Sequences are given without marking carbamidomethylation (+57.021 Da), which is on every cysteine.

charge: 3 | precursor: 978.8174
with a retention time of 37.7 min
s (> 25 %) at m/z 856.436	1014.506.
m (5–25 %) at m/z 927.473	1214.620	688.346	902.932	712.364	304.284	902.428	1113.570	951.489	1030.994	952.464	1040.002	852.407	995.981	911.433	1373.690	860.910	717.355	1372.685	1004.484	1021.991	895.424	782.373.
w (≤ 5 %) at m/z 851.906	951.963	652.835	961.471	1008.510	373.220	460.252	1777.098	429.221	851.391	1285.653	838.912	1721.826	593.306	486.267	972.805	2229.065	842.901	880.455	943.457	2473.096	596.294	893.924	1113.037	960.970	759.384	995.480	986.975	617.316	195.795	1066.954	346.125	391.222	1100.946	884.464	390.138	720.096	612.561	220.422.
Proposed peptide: ISREPEPAAGPQAEESATVSAPAPMSPTR
Chance of being right: 99%
Runners-up: -
Formula: C123H200N36O45S
Monoisotopic mass: 2933.4189 Da
Mass error: +3.9 ppm
Stretches of unproven order: I1-E4, P5-E6, P7-A8, P11-Q12, P24-M25, P27-R29
Annotation:
m/z 346.125: internal EES
m/z 373.220: y3
m/z 460.252: y4
m/z 486.267: b4
m/z 617.316: b12^2
m/z 652.835: b13^2
m/z 688.346: y6
m/z 712.364: b6
m/z 717.355: b14^2
m/z 759.384: y7
m/z 842.901: y17-NH3^2
m/z 851.906: b17-H2O^2
m/z 852.407: b17-NH3^2
m/z 856.436: y8
m/z 860.910: b17^2
m/z 880.455: b8
m/z 902.428: b18-H2O^2
m/z 902.932: b18-H2O^2 iso1
m/z 911.433: b18^2
m/z 927.473: y9
m/z 951.489: b9
m/z 951.963: b19-H2O^2
m/z 952.464: b19-NH3^2
m/z 960.970: b19^2
m/z 961.471: b19^2 iso1
m/z 972.805: prec-H2O^3
m/z 995.480: b20-H2O^2
m/z 995.981: b20-NH3^2
m/z 1004.484: b20^2
m/z 1008.510: b10
m/z 1014.506: y10
m/z 1030.994: b21-H2O^2
m/z 1040.002: b21^2
m/z 1113.570: y11
m/z 1214.620: y12
m/z 1285.653: y13
m/z 1372.685: y14
m/z 1373.690: y14 iso1
m/z 2229.065: b23-H2O

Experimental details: Species of origin: Homo sapiens. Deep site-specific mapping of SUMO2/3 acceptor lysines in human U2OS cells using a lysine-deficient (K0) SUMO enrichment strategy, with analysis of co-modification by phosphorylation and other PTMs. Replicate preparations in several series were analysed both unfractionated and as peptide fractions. Conditions of this sample: strain: U2OS; material: cells; method: Q Exactive HF; fraction: F3. Enzyme: trypsin. The method of fragmentation was HCD.